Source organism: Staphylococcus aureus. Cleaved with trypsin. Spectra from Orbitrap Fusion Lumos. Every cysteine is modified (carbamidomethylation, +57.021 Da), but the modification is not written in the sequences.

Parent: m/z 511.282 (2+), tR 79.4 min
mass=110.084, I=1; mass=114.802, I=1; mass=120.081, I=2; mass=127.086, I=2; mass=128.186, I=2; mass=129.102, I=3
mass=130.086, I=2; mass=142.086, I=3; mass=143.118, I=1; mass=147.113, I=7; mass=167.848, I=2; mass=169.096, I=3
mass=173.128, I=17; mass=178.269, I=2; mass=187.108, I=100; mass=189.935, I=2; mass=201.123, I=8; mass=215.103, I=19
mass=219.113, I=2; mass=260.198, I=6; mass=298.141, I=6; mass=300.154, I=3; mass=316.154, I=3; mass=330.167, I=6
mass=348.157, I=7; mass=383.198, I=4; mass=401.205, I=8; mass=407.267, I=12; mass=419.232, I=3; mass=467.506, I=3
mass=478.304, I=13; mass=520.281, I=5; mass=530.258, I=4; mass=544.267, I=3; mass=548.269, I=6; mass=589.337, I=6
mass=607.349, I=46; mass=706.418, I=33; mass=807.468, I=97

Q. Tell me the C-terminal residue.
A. K, lysine.

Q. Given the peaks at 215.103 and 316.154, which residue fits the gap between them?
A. Taking the difference yields 101.051, in agreement with threonine (T), residue mass 101.048.

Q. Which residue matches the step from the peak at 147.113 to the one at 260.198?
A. A difference of 113.085 is observed; it matches leucine or isoleucine (L/I), residue mass 113.084.

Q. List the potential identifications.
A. {"DVTVEAFLK": "high, 99%"}

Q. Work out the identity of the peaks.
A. 187.108 -> a2+, 807.468 -> y7+, 607.349 -> y5+, 706.418 -> y6+, 215.103 -> b2+, 173.128 -> int VT-CO, 478.304 -> y4+, 407.267 -> y3+, 201.123 -> int VT, 401.205 -> int TVEA, 348.157 -> int EAF, 147.113 -> y1+, 589.337 -> y5-H2O+, 298.141 -> b3-H2O+, 260.198 -> y2+, 330.167 -> int TVE, 129.102 -> y1-H2O+, 316.154 -> b3+, 544.267 -> b5+, 120.081 -> immonium F, 219.113 -> int AF, 130.086 -> y1-NH3+

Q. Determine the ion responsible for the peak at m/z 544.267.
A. What appears at m/z 544.267 is b5+, namely the first 5 residues (DVTVE), charge 1+.

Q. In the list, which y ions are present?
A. y1, y2, y3, y4, y5, y6 and y7.

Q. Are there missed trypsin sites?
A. None present.

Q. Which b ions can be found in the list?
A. b2, b3 and b5.